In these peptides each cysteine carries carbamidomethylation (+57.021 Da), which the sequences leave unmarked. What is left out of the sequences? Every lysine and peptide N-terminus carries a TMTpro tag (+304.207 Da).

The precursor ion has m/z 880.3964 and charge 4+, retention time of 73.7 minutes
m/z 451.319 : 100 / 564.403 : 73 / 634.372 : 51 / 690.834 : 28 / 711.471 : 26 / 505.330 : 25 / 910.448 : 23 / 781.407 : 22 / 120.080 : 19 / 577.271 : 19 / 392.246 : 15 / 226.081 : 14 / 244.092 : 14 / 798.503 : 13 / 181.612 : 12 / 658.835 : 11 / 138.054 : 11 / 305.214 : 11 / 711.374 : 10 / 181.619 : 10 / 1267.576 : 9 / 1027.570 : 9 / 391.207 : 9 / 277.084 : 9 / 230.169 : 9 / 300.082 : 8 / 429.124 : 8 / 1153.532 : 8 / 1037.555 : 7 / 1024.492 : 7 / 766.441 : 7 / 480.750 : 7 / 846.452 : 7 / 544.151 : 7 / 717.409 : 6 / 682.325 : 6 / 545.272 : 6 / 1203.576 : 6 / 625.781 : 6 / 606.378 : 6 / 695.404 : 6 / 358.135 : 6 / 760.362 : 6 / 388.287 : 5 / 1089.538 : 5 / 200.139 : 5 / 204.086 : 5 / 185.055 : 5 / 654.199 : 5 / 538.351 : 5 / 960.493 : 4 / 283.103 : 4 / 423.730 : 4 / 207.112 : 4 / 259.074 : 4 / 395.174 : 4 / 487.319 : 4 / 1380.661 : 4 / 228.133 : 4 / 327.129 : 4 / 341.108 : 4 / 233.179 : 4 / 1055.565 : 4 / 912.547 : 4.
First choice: SLEM(ox)ENENLVENGADS(ph)DEDDNSFLK
Confidence in the match: very strong
Other possibilities: none close
Formula: C130[13C]14H227N32[15N]4O61PS
Theoretical neutral mass: 3517.5577 Da
Matched intensity: 67%
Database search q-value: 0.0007
Organism: Homo sapiens
Observed mass: 3517.556 Da
Specificity: one end was not made by the enzyme
Identified fragments:
m/z 451.319 : 100 [y1] / 564.403 : 73 [y2] / 634.372 : 51 [b3] / 690.834 : 28 [n/a] / 711.471 : 26 [y3] / 505.330 : 25 [b2] / 910.448 : 23 [b5] / 781.407 : 22 [b4] / 120.080 : 19 [F immonium] / 577.271 : 19 [n/a] / 392.246 : 15 [b1] / 226.081 : 14 [internal EN-H2O] / 244.092 : 14 [internal EN] / 798.503 : 13 [y4] / 181.612 : 12 [n/a] / 658.835 : 11 [n/a] / 138.054 : 11 [n/a] / 305.214 : 11 [intact tag] / 711.374 : 10 [n/a] / 181.619 : 10 [n/a] / 1267.576 : 9 [b8] / 1027.570 : 9 [y6] / 391.207 : 9 [n/a] / 277.084 : 9 [internal EM(ox)] / 230.169 : 9 [n/a] / 300.082 : 8 [n/a] / 429.124 : 8 [n/a] / 1153.532 : 8 [b7] / 1037.555 : 7 [n/a] / 1024.492 : 7 [b6] / 766.441 : 7 [n/a] / 480.750 : 7 [n/a] / 846.452 : 7 [b5-CH4SO] / 544.151 : 7 [n/a] / 717.409 : 6 [b4-CH4SO] / 682.325 : 6 [n/a] / 545.272 : 6 [n/a] / 1203.576 : 6 [b8-CH4SO] / 625.781 : 6 [n/a] / 606.378 : 6 [a3] / 695.404 : 6 [n/a] / 358.135 : 6 [internal NEN] / 760.362 : 6 [n/a] / 388.287 : 5 [n/a] / 1089.538 : 5 [b7-CH4SO] / 200.139 : 5 [internal NL-CO] / 204.086 : 5 [n/a] / 185.055 : 5 [n/a] / 654.199 : 5 [n/a] / 538.351 : 5 [n/a] / 960.493 : 4 [b6-CH4SO] / 283.103 : 4 [n/a] / 423.730 : 4 [n/a] / 207.112 : 4 [n/a] / 259.074 : 4 [internal EM(ox)-H2O] / 395.174 : 4 [n/a] / 487.319 : 4 [b2-H2O] / 1380.661 : 4 [b9] / 228.133 : 4 [internal NL] / 327.129 : 4 [n/a] / 341.108 : 4 [n/a] / 233.179 : 4 [n/a] / 1055.565 : 4 [n/a] / 912.547 : 4 [y5].

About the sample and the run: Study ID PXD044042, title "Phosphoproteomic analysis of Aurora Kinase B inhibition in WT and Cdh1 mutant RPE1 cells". The sample derives from Homo sapiens. Sample details: strain: RPE1; material: cells; tmt mix: wild type and Cdh1 mutant, barasertib and untreated. Digest: trypsin. Which instrument and fragmentation? Orbitrap Eclipse and HCD.